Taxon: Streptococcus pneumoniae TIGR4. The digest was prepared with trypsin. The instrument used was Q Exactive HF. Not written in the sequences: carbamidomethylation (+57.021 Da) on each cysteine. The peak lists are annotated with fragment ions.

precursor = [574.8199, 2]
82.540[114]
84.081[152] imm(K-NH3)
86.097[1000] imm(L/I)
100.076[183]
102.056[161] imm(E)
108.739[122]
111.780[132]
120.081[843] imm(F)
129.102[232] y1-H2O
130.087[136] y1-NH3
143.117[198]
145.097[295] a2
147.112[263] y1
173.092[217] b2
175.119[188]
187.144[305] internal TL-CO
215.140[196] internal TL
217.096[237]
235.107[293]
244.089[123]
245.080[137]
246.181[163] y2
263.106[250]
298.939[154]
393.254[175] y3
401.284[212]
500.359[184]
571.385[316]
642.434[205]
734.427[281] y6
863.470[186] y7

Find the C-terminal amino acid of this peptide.
Lysine, symbol K.

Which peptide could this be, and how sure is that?
ATLENVQFVK - 99%

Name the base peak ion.
That's imm(L/I) at m/z 86.097, in other words the immonium ion of leucine or isoleucine.

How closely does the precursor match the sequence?
m/z (calc) = 574.8191; error = +1.3 ppm.

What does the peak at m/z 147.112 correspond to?
Ion y1 is the peak at m/z 147.112: the last residue (K), charge 1+.